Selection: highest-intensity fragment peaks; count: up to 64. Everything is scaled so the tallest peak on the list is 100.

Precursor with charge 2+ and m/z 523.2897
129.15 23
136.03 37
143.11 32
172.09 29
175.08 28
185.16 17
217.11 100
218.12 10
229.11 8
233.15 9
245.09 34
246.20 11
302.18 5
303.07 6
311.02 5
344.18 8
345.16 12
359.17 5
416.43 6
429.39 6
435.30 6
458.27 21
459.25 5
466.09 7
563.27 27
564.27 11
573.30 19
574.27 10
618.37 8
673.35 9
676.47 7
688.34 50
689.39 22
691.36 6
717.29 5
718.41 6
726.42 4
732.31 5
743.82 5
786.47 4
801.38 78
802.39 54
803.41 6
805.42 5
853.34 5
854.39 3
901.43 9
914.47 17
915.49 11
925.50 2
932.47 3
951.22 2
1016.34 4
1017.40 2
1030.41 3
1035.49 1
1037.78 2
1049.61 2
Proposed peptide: MLLDDIVAR - confident
Modified residues: none
Molecular formula: C45H80N12O14S
Explained intensity: 50%
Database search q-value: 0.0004
Observed mass: 1044.565 Da
Order not shown by the fragments: V7-A8
Annotation: 175.08 y1 | 217.11 a2 | 229.11 y2-NH3 | 245.09 b2 | 345.16 y3 | 458.27 y4 | 459.25 y4 isotope | 573.30 y5 | 673.35 a6 | 688.34 y6 | 689.39 y6 isotope | 801.38 y7 | 853.34 b8-H2O | 854.39 b8-H2O isotope | 914.47 y8 | 915.49 y8 isotope

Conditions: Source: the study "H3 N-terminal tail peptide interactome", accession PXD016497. Sample: Xenopus laevis. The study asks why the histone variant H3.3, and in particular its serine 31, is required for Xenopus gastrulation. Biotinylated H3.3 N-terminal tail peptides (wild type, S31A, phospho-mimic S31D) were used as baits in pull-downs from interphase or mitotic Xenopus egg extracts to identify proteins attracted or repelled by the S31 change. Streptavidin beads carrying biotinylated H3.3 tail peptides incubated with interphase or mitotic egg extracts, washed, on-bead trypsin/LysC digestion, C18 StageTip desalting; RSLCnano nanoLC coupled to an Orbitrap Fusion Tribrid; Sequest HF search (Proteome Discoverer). Enzyme used for proteolysis: trypsin. Ion dissociation was performed by HCD. Low-resolution MS/MS; allow 0.5 m/z on fragment masses.